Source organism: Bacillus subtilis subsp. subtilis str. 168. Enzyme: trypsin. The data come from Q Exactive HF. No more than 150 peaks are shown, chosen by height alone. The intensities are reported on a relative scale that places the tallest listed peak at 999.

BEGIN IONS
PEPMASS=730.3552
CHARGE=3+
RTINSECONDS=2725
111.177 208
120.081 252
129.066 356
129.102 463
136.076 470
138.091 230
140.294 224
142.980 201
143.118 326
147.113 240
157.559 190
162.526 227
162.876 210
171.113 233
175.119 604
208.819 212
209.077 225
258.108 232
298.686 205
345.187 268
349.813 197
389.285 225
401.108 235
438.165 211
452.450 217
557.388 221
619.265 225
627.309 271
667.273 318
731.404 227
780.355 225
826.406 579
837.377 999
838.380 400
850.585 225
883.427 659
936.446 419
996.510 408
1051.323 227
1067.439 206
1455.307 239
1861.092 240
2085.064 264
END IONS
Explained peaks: y1+ 175.119; y5+ 667.273; y6+ 780.355; y7+ 837.377; y8+ 936.446; b7+ 826.406; b8+ 883.427; b9+ 996.510; b11++ 627.309; y7+ iso1 838.380
Likeliest peptide: RPNTDELGLEQVGIEM[Oxidation]TDR [very likely]
Molecular formula: C89H149N27O35S
Error: +0.3 ppm
Intensity explained: 38%
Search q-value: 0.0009
Protein match: Dihydrolipoyl dehydrogenase (pdhD, P21880)
Measured neutral mass: 2188.044 Da
Order taken from the database: R1-L7, E10-Q11, E15-D18